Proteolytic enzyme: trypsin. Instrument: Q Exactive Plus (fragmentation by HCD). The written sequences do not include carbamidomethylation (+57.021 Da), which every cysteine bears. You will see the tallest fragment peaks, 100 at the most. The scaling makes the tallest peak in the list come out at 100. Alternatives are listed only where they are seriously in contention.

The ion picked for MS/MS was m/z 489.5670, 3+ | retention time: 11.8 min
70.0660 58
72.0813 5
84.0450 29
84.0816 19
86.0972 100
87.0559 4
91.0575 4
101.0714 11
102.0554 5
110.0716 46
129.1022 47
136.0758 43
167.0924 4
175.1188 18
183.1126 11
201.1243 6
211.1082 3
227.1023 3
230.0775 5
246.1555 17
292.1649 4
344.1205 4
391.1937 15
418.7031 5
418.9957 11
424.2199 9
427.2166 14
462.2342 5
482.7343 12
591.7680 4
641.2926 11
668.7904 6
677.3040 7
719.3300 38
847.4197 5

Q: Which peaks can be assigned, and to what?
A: imm(L/I) = 86.0972, imm(Y) = 136.0758, y7 = 719.3300, imm(E-H2O) = 84.0450, imm(K-NH3) = 84.0816, y1 = 175.1188, y2 = 246.1555, y8++ = 424.2199, y13++ = 677.3040, y13-NH3++ = 668.7904, imm(E) = 102.0554, y4 = 462.2342, int GGD = 230.0775, y8 = 847.4197, y11++ = 591.7680, imm(N) = 87.0559, int NGGD = 344.1205, int YK = 292.1649, b2-NH3 = 211.1082

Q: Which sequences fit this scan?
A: LNGGDYKGAESEAR
Assignment confidence: 0.99

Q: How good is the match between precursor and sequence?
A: The error is -0.4 ppm relative to the theoretical m/z of 489.5672.

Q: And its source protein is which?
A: Tetratricopeptide repeat family protein (CCNA_00637, A0A0H3C7F7), residues 404 to 417.

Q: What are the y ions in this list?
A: y1, y2, y4, y7, y8, y11 and y13.

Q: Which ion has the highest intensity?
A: m/z: 86.0972 | Ion: imm(L/I) | Description: the immonium ion of leucine or isoleucine